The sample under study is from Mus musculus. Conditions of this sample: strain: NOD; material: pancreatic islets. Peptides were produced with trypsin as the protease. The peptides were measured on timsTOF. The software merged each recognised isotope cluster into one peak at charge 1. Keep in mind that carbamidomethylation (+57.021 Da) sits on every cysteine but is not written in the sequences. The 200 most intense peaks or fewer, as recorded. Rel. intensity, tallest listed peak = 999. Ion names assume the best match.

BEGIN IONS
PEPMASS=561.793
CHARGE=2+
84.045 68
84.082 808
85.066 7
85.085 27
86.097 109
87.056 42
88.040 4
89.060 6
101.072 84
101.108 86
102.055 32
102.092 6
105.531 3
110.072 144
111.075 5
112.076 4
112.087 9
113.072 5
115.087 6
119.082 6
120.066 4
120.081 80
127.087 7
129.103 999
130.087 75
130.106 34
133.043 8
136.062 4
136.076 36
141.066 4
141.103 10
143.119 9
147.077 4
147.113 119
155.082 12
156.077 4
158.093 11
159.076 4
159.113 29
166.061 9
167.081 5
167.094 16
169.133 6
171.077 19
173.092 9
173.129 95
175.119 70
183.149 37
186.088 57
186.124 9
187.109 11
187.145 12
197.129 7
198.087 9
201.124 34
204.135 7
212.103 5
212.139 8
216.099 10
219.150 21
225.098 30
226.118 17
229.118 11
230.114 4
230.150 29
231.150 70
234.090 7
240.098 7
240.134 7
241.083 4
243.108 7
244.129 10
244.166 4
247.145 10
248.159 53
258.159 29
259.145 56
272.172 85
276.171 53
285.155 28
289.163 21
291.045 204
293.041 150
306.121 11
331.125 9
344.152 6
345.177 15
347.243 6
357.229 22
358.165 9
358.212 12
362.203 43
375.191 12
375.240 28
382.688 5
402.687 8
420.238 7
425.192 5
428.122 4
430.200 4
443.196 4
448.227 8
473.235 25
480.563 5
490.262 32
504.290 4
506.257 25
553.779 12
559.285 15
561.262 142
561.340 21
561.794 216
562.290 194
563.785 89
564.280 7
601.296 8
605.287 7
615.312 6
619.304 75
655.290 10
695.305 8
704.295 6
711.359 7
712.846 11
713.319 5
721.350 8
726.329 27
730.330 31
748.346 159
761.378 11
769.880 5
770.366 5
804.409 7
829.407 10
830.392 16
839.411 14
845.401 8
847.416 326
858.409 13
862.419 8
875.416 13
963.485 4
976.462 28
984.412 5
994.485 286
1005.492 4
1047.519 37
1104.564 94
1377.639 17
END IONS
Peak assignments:
147.11,y1
248.16,y2
362.20,y3
490.26,y4
619.30,y5
748.35,y6
847.42,y7
994.49,y8
276.17,b2
375.24,b3
761.38,b6
129.10,y1-18
130.09,y1-17
230.15,y2-18
345.18,y3-17
473.24,y4-17
601.30,y5-18
730.33,y6-18
829.41,y7-18
830.39,y7-17
258.16,b2-18
259.15,b2-17
357.23,b3-18
358.21,b3-17
244.13,b4-17(2+)
615.31,b5-18
101.11,a1
347.24,a3
561.79,p(2+)
84.05,immonium E-18
84.08,immonium K-17
87.06,immonium N
101.07,immonium Q
102.06,immonium E
120.08,immonium F
85.09,immonium K-17 M+1
130.11,y1-18 M+1
Match: KFVEEQNTK, confident
Modified residues: none; Calculated monoisotopic mass: 1121.5717 Da; Explained intensity: 61%; Backbone bonds with an ion: 8 of 8; Source protein: Synapse-associated protein 1 (Syap1, Q9D5V6); Position in protein: 124-132; Neutral mass: 1121.571 Da; Stretches of unproven order: none